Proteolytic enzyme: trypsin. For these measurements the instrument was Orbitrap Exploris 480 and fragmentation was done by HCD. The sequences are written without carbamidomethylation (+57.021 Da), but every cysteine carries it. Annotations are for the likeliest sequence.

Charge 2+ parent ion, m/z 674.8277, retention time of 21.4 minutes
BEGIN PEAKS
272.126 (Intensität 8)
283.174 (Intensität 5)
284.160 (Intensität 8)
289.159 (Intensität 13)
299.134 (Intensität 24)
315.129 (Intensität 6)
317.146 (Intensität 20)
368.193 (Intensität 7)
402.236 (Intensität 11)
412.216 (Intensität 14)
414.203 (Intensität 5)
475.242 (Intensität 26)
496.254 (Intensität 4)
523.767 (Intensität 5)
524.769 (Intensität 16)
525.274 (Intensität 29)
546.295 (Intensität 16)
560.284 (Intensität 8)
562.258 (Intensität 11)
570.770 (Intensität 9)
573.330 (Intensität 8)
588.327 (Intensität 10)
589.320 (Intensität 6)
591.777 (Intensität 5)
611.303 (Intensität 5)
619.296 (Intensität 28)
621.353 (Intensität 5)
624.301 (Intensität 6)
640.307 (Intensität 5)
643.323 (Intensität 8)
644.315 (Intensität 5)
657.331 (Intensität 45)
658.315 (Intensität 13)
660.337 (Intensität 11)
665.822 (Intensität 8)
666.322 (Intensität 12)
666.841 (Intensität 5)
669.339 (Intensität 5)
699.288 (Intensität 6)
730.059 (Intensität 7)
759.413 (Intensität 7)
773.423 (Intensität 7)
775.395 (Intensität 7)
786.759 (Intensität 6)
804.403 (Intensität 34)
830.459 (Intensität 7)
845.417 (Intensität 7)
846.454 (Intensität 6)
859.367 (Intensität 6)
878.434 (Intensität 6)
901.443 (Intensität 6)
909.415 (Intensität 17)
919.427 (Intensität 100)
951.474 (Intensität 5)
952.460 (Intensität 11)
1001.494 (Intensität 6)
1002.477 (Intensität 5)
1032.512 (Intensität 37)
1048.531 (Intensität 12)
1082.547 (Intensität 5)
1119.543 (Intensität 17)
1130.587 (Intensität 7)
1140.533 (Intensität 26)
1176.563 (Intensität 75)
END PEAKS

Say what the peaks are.
y2 at 289.16, y3 at 475.24, y4 at 588.33, y6 at 804.40, y7 at 919.43, y8 at 1032.51, y9 at 1119.54, y10 at 1176.56, y11^2+ at 624.30, b4 at 317.15, b4-H2O at 299.13, b5-H2O at 412.22, parent-H2O^2+ at 665.82, parent-NH3^2+ at 666.32

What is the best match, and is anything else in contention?
TAGSIDESLWNR
Probability correct: 0.99
Runners-up: n/a

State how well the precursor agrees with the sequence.
From the calculated m/z, 674.8282, an error of -0.8 ppm follows.